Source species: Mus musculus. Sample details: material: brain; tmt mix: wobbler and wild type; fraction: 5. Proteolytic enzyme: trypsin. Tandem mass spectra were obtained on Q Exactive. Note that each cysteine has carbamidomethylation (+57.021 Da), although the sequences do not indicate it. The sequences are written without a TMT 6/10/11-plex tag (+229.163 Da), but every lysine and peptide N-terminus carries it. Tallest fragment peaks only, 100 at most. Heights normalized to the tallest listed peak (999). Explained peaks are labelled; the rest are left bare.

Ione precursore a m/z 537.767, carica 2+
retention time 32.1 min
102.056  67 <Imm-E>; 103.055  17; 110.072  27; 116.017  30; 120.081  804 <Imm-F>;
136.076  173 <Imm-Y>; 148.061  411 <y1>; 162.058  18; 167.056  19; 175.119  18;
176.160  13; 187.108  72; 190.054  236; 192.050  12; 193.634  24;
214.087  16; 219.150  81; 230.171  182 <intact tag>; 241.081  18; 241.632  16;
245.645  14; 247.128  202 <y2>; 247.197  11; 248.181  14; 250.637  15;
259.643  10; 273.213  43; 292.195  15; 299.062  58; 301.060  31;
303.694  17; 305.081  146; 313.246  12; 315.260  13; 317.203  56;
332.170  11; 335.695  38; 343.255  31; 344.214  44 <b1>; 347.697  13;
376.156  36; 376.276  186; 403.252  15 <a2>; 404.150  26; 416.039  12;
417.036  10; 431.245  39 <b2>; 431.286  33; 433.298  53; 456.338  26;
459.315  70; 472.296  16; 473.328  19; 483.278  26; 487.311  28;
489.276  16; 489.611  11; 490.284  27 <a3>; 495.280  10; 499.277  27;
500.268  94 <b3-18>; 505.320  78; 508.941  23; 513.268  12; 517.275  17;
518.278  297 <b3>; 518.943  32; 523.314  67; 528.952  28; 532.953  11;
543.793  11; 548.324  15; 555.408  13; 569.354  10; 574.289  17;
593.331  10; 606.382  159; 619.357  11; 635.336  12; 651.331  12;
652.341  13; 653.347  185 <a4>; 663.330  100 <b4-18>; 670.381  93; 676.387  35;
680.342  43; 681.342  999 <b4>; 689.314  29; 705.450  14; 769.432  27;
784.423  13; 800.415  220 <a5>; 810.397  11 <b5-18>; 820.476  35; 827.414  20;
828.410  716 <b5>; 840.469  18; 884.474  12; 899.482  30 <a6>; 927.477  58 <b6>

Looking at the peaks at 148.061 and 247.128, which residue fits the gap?
Between the peaks lies a gap of 99.067, matching valine (V), for which the residue mass is 99.068.

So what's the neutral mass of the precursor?
Subtract 1.00728 from the m/z and multiply the result by 2: 1073.519 Da.

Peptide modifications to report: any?
Negative.

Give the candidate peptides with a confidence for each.
NSSYFVE
Assignment confidence: 0.95
Runners-up: n/a

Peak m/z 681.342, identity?
The ion b4 accounts for m/z 681.342: the first 4 residues (NSSY), charge 1+.

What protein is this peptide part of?
Tubulin beta-3 chain (Tubb3, Q9ERD7), residues 337 to 343; the same sequence is also encoded elsewhere (other genes: 6).

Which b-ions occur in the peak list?
b1, b2, b3, b4, b5 and b6.